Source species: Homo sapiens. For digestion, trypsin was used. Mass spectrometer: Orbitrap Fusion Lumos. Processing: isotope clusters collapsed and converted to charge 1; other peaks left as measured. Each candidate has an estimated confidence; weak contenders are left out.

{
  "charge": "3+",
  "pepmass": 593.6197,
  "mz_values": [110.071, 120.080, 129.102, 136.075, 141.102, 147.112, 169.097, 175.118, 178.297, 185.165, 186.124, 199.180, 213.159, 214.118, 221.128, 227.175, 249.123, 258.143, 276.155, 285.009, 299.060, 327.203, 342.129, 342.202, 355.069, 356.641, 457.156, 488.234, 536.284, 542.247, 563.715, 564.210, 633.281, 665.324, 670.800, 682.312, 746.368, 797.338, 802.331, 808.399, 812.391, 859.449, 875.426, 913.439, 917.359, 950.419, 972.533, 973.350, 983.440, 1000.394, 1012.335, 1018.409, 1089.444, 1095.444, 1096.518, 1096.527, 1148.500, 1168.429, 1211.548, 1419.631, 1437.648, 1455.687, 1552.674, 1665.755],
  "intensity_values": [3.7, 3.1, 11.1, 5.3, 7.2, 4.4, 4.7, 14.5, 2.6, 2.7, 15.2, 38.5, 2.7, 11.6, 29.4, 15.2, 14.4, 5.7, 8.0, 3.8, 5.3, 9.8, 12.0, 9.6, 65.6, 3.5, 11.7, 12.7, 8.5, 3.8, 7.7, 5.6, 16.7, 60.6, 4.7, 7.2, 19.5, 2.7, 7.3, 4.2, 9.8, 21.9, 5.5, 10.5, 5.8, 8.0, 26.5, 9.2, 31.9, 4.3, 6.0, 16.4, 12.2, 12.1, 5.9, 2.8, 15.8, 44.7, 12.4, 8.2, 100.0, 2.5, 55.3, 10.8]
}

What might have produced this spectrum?
1) LLDPEDISVDH[+57.0215]PDEK | 90%

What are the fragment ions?
y1 = 147.112 | y2 = 276.155 | y4 = 488.234 | y5 = 682.312 | y6 = 797.338 | y8 = 983.440 | y9 = 1096.527 | y10 = 1211.548 | y11++ = 670.800 | y12 = 1437.648 | y13 = 1552.674 | y14 = 1665.755 | b2 = 227.175 | b3 = 342.202 | y1-H2O = 129.102 | y2-H2O = 258.143 | y12-H2O = 1419.631 | a2 = 199.180 | int. DPE = 342.129 | int. DPED = 457.156 | int. PEDIS = 542.247 | imm(H) = 110.071

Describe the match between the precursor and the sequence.
The m/z calculates to 593.6196, so the error is +0.1 ppm.

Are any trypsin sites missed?
No missed cleavages.

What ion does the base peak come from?
The annotation at m/z 1437.648 is y12, which stands for the last 12 residues (PEDISVDHPDEK), charge 1+.

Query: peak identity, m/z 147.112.
The annotation at m/z 147.112 is y1, which stands for the last residue (K), charge 1+.